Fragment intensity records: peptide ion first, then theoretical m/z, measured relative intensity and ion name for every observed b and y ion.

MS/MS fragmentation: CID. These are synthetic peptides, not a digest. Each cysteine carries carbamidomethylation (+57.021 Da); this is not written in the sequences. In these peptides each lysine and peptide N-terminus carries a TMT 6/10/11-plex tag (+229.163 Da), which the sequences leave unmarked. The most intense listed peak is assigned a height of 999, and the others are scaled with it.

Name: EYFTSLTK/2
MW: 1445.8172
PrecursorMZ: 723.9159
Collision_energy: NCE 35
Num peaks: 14
359.213 639 b1
376.276 539 y1
477.323 569 y2
522.276 649 b2
590.407 320 y3
669.345 619 b3
677.440 629 y4
770.392 420 b4
778.487 759 y5
857.424 330 b5
925.556 839 y6
970.508 350 b6
1071.556 340 b7
1088.619 999 y7

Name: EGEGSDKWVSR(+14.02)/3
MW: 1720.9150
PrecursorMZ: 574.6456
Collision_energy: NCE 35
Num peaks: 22
188.121 10 y3++
189.135 100 y1
276.167 20 y2
359.213 110 b1
375.235 30 y3
416.234 40 b2
459.790 999 y5++
517.303 90 y6++
545.277 250 b3
560.819 40 y7++
561.314 70 y4
581.311 210 b7++
589.330 230 y8++
602.298 40 b4
653.851 20 y9++
674.351 270 b8++
682.362 380 y10++
689.330 40 b5
723.885 519 b9++
767.401 509 b10++
804.357 699 b6
918.572 30 y5

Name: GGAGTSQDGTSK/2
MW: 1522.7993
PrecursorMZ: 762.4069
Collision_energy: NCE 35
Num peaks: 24
287.192 30 b1
344.213 30 b2
376.276 70 y1
415.250 70 b3
463.308 90 y2
472.272 50 b4
555.285 10 y9++
564.355 30 y3
573.319 80 b5
619.315 10 y11++
621.377 959 y4
660.351 50 b6
736.404 100 y5
788.410 50 b7
864.462 30 y6
903.437 999 b8
951.494 110 y7
960.458 40 b9
1052.542 30 y8
1061.506 50 b10
1109.564 80 y9
1148.538 30 b11
1180.601 20 y10
1237.622 30 y11

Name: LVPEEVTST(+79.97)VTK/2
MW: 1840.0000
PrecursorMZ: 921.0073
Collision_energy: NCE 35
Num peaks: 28
343.254 430 b1
376.276 829 y1
442.323 999 b2
473.246 40 y6++
477.323 260 y2
522.781 40 y7++
539.375 130 b3
576.392 559 y3
587.302 50 y8++
651.823 20 y9++
668.418 120 b4
700.350 60 y10++
749.884 80 y11++
757.406 50 y4
797.461 290 b5
844.438 280 y5
896.529 390 b6
945.486 90 y6
997.577 120 b7
1044.554 140 y7
1084.609 90 b8
1173.597 60 y8
1265.623 30 b9
1302.639 220 y9
1364.691 20 b10
1399.692 500 y10
1465.739 160 b11
1498.760 120 y11